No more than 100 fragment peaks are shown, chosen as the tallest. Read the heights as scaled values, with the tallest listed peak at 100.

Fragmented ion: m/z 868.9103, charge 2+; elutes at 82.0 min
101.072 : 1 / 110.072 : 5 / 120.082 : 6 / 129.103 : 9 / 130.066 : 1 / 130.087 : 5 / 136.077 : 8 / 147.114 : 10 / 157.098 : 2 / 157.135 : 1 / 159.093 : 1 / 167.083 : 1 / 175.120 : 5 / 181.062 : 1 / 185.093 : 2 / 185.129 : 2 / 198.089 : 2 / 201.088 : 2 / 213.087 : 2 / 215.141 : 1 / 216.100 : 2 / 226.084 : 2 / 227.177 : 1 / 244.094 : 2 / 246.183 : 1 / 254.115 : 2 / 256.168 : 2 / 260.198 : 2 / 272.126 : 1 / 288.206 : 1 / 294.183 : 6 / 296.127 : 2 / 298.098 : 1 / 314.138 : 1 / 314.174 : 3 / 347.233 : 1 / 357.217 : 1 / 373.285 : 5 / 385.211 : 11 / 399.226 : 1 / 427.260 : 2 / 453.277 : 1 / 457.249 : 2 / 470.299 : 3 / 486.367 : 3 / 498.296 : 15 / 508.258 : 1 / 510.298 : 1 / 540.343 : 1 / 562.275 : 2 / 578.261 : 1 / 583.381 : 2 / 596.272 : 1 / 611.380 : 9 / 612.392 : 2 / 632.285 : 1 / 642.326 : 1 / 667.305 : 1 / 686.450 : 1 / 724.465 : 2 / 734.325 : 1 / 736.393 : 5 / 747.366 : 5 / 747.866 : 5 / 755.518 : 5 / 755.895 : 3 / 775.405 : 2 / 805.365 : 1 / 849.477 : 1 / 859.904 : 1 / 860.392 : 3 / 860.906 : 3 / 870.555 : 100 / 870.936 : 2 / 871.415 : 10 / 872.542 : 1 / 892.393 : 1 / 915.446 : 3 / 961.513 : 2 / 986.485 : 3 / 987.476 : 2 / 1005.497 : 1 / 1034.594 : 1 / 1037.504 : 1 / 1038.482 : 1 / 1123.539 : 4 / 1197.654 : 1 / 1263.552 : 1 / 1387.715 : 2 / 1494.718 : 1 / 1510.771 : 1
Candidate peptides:
- QDPSSVHASWNAYFK (confidence 99%)
Modified residues: none
Calculated monoisotopic mass: 1735.7954 Da
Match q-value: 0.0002
Precursor neutral mass: 1735.806 Da
Identified fragments: 147.114 y1 | 294.183 y2 | 457.249 y3 | 642.326 y5 | 915.446 y7 | 986.485 y8 | 1123.539 y9 | 562.275 y9²⁺ | 747.366 y13²⁺ | 244.094 b2 | 129.103 y1-H2O | 130.087 y1-NH3 | 226.084 b2-H2O | 596.272 b6-H2O | 734.325 b7-NH3 | 892.393 b9-NH3 | 1263.552 b12-NH3 | 632.285 b12-NH3²⁺ | 101.072 a1 | 216.100 a2 | 859.904 precursor-H2O²⁺ | 860.392 precursor-NH3²⁺ | 254.115 int(PSS-H2O) | 272.126 int(PSS) | 508.258 int(PSSVH) | 110.072 H immonium | 120.082 F immonium | 136.077 Y immonium | 159.093 W immonium | 747.866 y13²⁺ iso1

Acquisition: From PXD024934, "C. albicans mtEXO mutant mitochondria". Origin (species): Candida albicans. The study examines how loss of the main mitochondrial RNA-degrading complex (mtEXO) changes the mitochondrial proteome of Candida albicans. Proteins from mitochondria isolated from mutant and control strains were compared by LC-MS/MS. The sample: material: isolated mitochondria; extract: FASP trypsin digest. Proteolysis: trypsin. Measured on LTQ Orbitrap Elite (HCD).